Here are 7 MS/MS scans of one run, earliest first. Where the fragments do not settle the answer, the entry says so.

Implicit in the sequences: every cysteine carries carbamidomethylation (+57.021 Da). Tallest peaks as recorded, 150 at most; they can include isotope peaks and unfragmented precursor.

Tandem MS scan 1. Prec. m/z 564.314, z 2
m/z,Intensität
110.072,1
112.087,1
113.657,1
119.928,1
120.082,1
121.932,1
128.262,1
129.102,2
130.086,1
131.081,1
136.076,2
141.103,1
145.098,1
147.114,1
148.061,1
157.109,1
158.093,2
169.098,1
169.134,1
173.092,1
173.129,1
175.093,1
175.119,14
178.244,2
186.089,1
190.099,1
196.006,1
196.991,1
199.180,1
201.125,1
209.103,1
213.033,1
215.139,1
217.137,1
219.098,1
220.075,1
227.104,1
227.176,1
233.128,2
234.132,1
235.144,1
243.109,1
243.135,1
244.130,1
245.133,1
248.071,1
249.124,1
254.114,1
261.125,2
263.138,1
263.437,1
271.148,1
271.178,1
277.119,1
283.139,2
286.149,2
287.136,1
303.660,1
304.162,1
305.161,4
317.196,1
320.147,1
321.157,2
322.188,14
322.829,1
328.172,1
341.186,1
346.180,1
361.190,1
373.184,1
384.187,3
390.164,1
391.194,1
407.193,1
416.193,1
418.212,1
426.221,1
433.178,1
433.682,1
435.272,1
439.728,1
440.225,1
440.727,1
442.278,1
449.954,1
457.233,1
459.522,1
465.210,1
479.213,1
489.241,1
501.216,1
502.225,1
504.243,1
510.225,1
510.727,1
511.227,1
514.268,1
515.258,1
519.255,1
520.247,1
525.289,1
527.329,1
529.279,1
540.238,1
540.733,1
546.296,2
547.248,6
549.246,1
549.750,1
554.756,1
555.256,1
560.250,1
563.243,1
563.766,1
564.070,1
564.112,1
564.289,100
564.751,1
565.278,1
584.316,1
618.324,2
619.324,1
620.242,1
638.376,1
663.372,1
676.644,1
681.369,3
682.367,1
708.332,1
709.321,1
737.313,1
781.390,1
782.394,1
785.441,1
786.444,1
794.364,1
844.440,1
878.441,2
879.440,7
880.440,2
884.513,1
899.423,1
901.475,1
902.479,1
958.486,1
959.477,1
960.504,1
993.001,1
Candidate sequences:
1. GGQVFIVHNR as its M+1 isotope, probability 0.70
Fragment ions: 110.072 = H immonium, 112.087 = R-17 immonium, 120.082 = F immonium, 157.109 = y1-18, 158.093 = y1-17, 175.119 = y1, 243.109 = b3, 426.221 = y3, 489.241 = b5, 525.289 = y4, 584.316 = b6-18, 638.376 = y5, 785.441 = y6, 786.444 = y6+i, 884.513 = y7

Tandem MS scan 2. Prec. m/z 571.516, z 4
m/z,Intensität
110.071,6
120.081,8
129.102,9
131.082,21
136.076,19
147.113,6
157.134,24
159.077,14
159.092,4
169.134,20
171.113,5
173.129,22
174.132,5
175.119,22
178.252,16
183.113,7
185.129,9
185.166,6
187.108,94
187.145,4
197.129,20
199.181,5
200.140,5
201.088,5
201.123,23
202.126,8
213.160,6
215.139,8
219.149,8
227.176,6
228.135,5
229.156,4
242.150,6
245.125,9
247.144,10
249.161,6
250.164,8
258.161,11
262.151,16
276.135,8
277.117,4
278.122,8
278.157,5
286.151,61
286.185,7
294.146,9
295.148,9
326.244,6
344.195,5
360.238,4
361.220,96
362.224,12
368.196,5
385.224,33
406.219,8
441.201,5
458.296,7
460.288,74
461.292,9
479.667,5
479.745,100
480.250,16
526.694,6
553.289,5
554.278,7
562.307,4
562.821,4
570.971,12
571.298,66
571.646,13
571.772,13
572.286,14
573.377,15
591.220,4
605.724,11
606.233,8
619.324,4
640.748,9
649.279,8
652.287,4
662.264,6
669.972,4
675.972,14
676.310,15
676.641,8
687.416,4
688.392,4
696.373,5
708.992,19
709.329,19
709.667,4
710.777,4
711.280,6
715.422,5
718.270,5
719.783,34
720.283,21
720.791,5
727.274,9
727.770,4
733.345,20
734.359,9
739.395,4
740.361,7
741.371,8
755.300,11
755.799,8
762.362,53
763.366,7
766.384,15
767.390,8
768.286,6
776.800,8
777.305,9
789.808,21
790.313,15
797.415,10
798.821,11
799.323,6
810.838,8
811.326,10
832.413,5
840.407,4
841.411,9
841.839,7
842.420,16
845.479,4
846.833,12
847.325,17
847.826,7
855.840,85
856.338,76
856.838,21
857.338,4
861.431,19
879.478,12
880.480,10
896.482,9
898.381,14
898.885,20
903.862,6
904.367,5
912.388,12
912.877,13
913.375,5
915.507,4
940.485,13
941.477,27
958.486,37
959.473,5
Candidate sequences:
1. SAVANAEHNYDLDASNLVVSR with a potassium ion in place of a proton (+37.956 Da) (unlocalised), probability 0.90
Fragment ions: 110.071 = H immonium, 131.082 = a2, 136.076 = Y immonium, 159.077 = b2, 175.119 = y1, 242.150 = internal AVA, 245.125 = y2-17, 262.151 = y2, 344.195 = y3-17, 361.220 = y3, 362.224 = y3+i, 460.288 = y4, 461.292 = y4+i, 573.377 = y5, 605.724 = b11(2+), 652.287 = y17(3+), 662.264 = b12(2+), 675.972 = y18(3+), 676.310 = y18(3+)+i, 676.641 = y18(3+)+2i, 687.416 = y6, 708.992 = y19(3+), 709.329 = y19(3+)+i, 709.667 = y19(3+)+2i, 710.777 = b13-18(2+), 711.280 = b13-17(2+), 719.783 = b13(2+), 720.283 = b13(2+)+i, 720.791 = b13(2+)+2i, 755.300 = b14(2+), 755.799 = b14(2+)+i, 789.808 = b15-18(2+), 790.313 = b15-18(2+)+i, 798.821 = b15(2+), 799.323 = b15(2+)+i, 845.479 = y8, 846.833 = b16-18(2+), 847.325 = b16-17(2+), 847.826 = b16-17(2+)+i, 855.840 = b16(2+), 856.338 = b16(2+)+i, 856.838 = b16(2+)+2i, 857.338 = b16(2+)+3i, 903.862 = b17-17(2+), 904.367 = b17-17(2+)+i, 912.388 = b17(2+)

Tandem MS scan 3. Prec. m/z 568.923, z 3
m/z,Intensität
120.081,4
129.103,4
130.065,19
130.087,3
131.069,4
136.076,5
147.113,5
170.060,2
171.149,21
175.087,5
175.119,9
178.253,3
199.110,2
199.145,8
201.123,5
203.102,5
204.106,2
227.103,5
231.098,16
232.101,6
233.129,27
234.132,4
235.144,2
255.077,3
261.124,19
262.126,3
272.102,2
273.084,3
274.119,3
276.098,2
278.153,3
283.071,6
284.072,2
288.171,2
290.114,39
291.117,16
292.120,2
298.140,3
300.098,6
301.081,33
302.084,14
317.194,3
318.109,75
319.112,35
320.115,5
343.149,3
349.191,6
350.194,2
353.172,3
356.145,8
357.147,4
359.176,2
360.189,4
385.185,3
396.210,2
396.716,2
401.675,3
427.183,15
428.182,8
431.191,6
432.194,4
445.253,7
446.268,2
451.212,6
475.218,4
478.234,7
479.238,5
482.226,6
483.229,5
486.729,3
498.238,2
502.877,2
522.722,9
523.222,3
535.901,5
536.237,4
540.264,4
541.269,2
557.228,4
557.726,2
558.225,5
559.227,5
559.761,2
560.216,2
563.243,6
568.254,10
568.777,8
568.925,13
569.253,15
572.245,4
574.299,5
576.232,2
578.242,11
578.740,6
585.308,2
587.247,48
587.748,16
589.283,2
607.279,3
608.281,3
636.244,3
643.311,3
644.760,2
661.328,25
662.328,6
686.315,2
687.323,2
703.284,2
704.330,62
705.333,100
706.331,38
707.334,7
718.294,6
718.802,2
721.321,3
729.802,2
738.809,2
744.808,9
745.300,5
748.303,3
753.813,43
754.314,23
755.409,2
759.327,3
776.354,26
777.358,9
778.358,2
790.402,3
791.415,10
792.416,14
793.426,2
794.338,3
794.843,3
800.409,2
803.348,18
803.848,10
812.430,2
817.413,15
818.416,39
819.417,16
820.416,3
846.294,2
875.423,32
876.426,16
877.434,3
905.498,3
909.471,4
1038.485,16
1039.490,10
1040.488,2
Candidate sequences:
1. VVAFDPYVDSEQAAR plus a calcium ion in place of two protons (+37.947 Da), site not determined, probability 0.90
Fragment ions: 120.081 = F immonium, 136.076 = Y immonium, 171.149 = a2, 175.119 = y1, 199.145 = b2, 317.194 = y3, 445.253 = y4, 475.218 = internal PYVD, 502.877 = y13(3+), 535.901 = y14(3+), 536.237 = y14(3+)+i, 559.761 = y10-17(2+), 563.243 = precursor-17(3+), 568.925 = precursor(3+), 574.299 = y5, 636.244 = y11-17(2+), 643.311 = y6-18, 644.760 = y11(2+), 661.328 = y6, 662.328 = y6+i, 718.294 = y12(2+), 718.802 = y12(2+)+i, 744.808 = y13-18(2+), 745.300 = y13-17(2+), 753.813 = y13(2+), 754.314 = y13(2+)+i, 759.327 = y7-17, 776.354 = y7, 777.358 = y7+i, 778.358 = y7+2i, 794.338 = y14-18(2+), 794.843 = y14-18(2+)+i, 803.348 = y14(2+), 803.848 = y14(2+)+i, 875.423 = y8, 876.426 = y8+i, 877.434 = y8+2i, 1038.485 = y9, 1039.490 = y9+i, 1040.488 = y9+2i

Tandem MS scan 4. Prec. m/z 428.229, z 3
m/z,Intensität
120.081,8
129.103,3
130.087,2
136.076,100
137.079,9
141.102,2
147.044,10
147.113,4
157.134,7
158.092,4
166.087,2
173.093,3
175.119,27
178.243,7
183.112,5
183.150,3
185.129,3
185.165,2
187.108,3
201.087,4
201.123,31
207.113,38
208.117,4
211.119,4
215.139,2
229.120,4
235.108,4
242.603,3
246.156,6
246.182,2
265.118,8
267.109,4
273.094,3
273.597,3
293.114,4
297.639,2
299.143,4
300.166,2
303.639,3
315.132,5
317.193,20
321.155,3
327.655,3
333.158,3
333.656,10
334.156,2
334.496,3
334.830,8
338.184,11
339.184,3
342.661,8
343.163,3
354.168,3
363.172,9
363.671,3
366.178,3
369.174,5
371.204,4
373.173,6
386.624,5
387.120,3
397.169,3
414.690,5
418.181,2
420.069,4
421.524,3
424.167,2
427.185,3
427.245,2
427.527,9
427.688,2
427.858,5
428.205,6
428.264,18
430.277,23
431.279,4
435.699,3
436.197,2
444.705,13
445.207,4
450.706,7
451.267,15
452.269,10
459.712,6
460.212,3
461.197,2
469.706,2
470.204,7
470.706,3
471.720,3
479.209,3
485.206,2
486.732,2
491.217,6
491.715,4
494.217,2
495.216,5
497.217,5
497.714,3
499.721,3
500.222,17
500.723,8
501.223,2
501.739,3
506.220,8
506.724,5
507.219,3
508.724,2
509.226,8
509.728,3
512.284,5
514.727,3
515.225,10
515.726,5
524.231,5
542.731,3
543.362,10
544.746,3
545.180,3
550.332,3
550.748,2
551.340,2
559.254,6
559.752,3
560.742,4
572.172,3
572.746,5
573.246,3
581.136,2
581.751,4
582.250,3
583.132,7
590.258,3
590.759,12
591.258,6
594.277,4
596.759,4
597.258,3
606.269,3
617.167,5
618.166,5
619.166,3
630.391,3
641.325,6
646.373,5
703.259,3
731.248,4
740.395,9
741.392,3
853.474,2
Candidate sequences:
1. DLEAIVEHEVK as its M+1 isotope, probability 0.70
Fragment ions: 129.103 = y1-18, 130.087 = y1-17, 147.113 = y1, 201.123 = a2, 229.120 = b2, 246.182 = y2, 512.284 = y4, 641.325 = y5, 740.395 = y6, 741.392 = y6+i, 853.474 = y7

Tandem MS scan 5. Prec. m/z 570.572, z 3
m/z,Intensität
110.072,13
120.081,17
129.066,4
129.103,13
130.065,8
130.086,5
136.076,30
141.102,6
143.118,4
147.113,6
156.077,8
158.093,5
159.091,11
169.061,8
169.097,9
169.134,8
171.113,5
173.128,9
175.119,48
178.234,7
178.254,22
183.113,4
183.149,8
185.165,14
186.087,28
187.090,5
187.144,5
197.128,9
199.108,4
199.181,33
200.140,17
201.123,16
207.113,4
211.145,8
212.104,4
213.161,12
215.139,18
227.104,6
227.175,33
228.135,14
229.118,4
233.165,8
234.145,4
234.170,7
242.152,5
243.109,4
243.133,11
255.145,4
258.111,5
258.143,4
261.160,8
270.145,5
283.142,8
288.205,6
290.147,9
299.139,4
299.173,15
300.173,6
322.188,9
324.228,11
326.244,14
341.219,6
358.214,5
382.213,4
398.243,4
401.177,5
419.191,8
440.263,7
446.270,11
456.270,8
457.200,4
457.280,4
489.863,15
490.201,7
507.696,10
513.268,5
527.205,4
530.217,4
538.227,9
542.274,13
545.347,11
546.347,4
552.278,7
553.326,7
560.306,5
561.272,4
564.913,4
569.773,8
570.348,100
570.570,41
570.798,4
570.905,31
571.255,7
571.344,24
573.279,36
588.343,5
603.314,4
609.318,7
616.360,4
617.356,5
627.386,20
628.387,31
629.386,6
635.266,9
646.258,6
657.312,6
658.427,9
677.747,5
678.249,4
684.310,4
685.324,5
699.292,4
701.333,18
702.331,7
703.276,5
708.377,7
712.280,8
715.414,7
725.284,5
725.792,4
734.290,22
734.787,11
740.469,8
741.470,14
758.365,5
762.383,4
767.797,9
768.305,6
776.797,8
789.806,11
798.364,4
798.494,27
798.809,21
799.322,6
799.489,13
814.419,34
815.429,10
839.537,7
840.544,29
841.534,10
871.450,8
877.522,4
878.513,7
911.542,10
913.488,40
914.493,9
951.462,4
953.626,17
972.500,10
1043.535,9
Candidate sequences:
1. IELGAAYFGDTDEDR + a calcium ion in place of two protons (+37.947 Da) (site open), probability 0.90
Fragment ions: 120.081 = F immonium, 136.076 = Y immonium, 158.093 = y1-17, 175.119 = y1, 215.139 = a2, 243.133 = b2, 290.147 = y2, 401.177 = y3-18, 419.191 = y3, 489.863 = y13(3+), 490.201 = y13(3+)+i, 570.570 = precursor(3+), 570.905 = precursor(3+)+i, 635.266 = y5, 677.747 = y12(2+), 678.249 = y12(2+)+i, 725.284 = y13-18(2+), 725.792 = y13-18(2+)+i, 734.290 = y13(2+), 734.787 = y13(2+)+i, 789.806 = y14-18(2+), 798.809 = y14(2+)

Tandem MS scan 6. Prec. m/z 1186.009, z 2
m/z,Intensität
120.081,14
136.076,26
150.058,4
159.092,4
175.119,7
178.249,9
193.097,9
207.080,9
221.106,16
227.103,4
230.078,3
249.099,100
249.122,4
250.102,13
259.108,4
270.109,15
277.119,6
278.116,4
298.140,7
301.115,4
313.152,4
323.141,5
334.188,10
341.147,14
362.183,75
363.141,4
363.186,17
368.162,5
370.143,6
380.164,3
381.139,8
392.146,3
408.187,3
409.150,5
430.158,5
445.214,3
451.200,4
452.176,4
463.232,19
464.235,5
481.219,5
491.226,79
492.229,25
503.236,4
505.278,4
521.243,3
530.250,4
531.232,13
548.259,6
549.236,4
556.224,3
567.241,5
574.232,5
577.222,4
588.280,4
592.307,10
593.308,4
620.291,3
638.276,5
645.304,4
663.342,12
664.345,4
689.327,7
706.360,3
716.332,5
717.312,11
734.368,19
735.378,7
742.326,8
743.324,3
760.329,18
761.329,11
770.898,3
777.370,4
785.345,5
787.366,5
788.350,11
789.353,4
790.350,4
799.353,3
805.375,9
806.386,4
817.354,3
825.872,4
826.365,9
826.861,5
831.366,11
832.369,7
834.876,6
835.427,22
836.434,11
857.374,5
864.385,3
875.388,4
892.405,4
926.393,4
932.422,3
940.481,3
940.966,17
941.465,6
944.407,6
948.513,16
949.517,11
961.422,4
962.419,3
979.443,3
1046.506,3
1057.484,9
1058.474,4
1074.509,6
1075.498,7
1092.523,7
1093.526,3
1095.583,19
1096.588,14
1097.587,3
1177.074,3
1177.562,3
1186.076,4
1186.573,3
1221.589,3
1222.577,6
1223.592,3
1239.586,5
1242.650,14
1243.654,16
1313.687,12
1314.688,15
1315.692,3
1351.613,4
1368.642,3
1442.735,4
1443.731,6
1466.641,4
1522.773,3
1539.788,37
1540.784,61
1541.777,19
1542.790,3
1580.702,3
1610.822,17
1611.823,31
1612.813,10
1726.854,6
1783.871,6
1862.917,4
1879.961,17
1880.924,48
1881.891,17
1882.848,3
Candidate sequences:
1. QGHGPAWASSLFEDNAEFGYGM, probability 0.99
Fragment ions: 120.081 = F immonium, 136.076 = Y immonium, 150.058 = y1, 159.092 = W immonium, 207.080 = y2, 323.141 = b3, 363.141 = b4-17, 370.143 = y3, 380.164 = b4, 530.250 = b6-18, 531.232 = b6-17, 548.259 = b6, 574.232 = y5, 620.291 = b12(2+), 716.332 = b7-18, 717.312 = b7-17, 742.326 = b14(2+), 787.366 = b8-18, 788.350 = b8-17, 789.353 = b8-17+i, 790.350 = b8-17+2i, 799.353 = b15(2+), 805.375 = b8, 825.872 = b16-18(2+), 826.365 = b16-17(2+), 826.861 = b16-17(2+)+i, 834.876 = b16(2+), 875.388 = b9-17, 892.405 = b9, 961.422 = b10-18, 962.419 = b10-18+i, 979.443 = b10, 1074.509 = b11-18, 1075.498 = b11-17, 1092.523 = b11, 1093.526 = b11+i, 1221.589 = b12-18, 1222.577 = b12-17, 1239.586 = b12, 1351.613 = b13-17, 1368.642 = b13, 1466.641 = b14-17

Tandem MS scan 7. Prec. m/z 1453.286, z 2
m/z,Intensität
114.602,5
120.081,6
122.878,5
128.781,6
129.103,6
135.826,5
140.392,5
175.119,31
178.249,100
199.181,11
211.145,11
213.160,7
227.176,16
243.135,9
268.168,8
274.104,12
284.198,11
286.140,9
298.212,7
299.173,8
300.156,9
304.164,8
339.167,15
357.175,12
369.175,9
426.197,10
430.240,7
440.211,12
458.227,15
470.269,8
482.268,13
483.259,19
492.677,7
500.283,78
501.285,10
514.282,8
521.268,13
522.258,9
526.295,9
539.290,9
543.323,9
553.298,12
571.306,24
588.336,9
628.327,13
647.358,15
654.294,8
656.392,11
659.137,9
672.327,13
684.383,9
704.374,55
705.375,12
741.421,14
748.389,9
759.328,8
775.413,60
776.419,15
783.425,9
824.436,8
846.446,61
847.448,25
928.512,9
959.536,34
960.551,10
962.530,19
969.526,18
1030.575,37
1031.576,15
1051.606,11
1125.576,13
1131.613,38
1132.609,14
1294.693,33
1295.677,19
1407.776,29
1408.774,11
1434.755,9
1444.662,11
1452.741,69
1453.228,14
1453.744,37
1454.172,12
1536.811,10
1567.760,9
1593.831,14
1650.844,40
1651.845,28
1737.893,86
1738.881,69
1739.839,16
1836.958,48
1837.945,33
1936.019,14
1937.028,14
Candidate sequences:
1. IIASEGLGLDVVSGGELYTALAAGFPVER as its M+1 isotope, probability 0.90
Fragment ions: 120.081 = F immonium, 175.119 = y1, 199.181 = a2, 227.176 = b2, 243.135 = internal EL, 274.104 = internal SEG, 284.198 = internal LGL, 286.140 = internal GLD, 298.212 = b3, 300.156 = internal EGL, 304.164 = y2, 357.175 = internal EGLG, 482.268 = y4-18, 483.259 = y4-17, 500.283 = y4, 501.285 = y4+i, 514.282 = b5, 553.298 = b6-18, 571.306 = b6, 647.358 = y5, 684.383 = b7, 704.374 = y6, 705.375 = y6+i, 741.421 = b8, 775.413 = y7, 776.419 = y7+i, 846.446 = y8, 847.448 = y8+i, 959.536 = y9, 969.526 = b10, 1030.575 = y10, 1031.576 = y10+i, 1131.613 = y11, 1132.609 = y11+i, 1294.693 = y12, 1295.677 = y26-17(2+), 1407.776 = y13, 1408.774 = y13+i, 1536.811 = y14, 1593.831 = y15, 1650.844 = y16, 1651.845 = y16+i, 1737.893 = y17, 1836.958 = y18, 1936.019 = y19, 1937.028 = y19+i

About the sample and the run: Organism of origin: Moorella thermoacetica ATCC 39073. Proteins extracted with 1% SDS and 8 M urea, sonicated, trypsin digested, C18 spin column cleanup; EASY-nano-LC 1200 coupled to Orbitrap Fusion Lumos, DDA, label-free. Sample conditions: strain: ATCC 39073. Proteolysis: trypsin. Instrument: Orbitrap Fusion Lumos; fragmentation: HCD.